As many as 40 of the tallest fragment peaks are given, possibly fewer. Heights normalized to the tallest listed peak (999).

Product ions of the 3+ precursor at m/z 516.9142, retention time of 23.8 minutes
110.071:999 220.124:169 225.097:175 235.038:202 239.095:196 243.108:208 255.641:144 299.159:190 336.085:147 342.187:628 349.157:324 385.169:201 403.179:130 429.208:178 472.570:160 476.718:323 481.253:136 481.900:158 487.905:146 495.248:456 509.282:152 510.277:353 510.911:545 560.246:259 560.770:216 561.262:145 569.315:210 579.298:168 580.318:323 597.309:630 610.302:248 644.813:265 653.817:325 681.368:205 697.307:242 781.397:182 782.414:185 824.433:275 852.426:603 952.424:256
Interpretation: RGQPASPSAHMVSHS 99%
Modifications: none; Chemical formula: C63H101N23O21S; Theoretical neutral mass: 1547.7263 Da; Precursor mass error: -3.6 ppm; Explained intensity: 78%; Bonds covered: 10 of 14; Protein match: Transcription cofactor vestigial-like protein 4 (VGLL4, Q14135); Species: Homo sapiens
Annotated peaks: y2 at 243.108 | y4 at 429.208 | y5 at 560.246 | y6 at 697.307 | y6^2+ at 349.157 | y9 at 952.424 | y9^2+ at 476.718 | b3 at 342.187 | b4^2+ at 220.124 | b5 at 510.277 | b5^2+ at 255.641 | b6 at 597.309 | b6^2+ at 299.159 | b8 at 781.397 | b9 at 852.426 | b10^2+ at 495.248 | b11^2+ at 560.770 | b12^2+ at 610.302 | b13^2+ at 653.817 | y2-H2O at 225.097 | b6-H2O at 579.298 | b13-H2O^2+ at 644.813 | a6 at 569.315 | a9 at 824.433 | p-H2O^3+ at 510.911 | H immonium at 110.071

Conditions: Species of origin: Homo sapiens. Fragmentation technique: HCD.